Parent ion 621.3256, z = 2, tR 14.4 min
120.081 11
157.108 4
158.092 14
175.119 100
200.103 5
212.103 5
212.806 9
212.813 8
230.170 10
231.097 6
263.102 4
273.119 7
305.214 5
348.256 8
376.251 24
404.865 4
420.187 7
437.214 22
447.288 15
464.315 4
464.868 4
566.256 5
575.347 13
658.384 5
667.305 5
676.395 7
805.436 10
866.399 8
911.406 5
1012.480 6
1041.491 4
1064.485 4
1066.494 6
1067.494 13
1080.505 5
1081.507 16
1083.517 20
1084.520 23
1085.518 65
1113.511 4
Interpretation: (tmtpro)-AAQTEFDR
ID confidence: secure
PTMs: a TMTpro tag on the N-terminus; Calculated monoisotopic mass: 1240.6373 Da; Precursor error: -0.5 ppm; Explained intensity: 57%; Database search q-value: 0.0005; Protein: Endophilin-B2 (Sh3glb2, Q5PPJ9); Location: 227-234; Taxon: Rattus norvegicus; Precursor neutral mass: 1240.637 Da; Residues whose order the peaks leave open: F6-D7
Fragment annotation:
y(1) +R 175.119
y(3) +FD 437.214
y(4) +E 566.256
y(5) +T 667.305
y(7) +AQ 866.399
b(1) +(tmtpro)-A 376.251
b(2) +A 447.288
b(3) +Q 575.347
b(4) +T 676.395
b(5) +E 805.436
y(1)-H2O 157.108
y(1)-NH3 158.092
y(2)-NH3 273.119
y(3)-NH3 420.187
b(4)-H2O 658.384
a(1) 348.256
internal AQ 200.103
internal TE 231.097
internal FD 263.102
imm(F) 120.081
tag ion 305.214

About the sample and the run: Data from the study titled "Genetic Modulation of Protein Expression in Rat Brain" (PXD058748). organism=Rattus norvegicus. Sample conditions: material: whole brain. Proteolysis was carried out with trypsin. Mass spectrometer Orbitrap Fusion, fragmentation HCD.